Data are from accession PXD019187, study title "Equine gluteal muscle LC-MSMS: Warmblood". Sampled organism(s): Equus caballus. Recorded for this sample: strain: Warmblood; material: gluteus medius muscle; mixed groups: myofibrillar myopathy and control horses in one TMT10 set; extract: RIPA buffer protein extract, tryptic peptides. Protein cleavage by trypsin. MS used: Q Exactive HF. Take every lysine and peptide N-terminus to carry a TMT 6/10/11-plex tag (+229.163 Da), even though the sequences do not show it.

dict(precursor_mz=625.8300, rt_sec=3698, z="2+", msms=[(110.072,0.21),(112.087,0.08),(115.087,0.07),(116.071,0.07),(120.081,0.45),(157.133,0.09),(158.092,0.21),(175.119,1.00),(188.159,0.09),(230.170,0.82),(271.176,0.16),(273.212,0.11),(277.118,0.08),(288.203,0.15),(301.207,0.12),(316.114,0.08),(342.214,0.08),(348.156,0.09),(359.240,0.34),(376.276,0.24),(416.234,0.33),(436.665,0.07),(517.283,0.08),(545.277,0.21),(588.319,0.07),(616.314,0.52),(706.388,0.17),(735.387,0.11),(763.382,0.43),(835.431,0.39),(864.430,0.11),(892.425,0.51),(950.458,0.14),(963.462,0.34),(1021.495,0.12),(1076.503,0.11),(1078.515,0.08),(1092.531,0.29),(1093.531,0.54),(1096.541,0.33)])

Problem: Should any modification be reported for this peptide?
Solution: Yes. To report: oxidation on M1.

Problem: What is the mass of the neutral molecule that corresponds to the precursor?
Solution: 1249.645 Da; that is (m/z − 1.00728) times 2.

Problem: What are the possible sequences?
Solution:
- M(ox)SELEQLR, probability 0.99

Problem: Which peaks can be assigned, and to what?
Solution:
- 175.119: y1
- 288.203: y2
- 963.462: b6
- 158.092: y1-NH3
- 271.176: y2-NH3
- 112.087: imm(R-NH3)
- 230.170: whole tag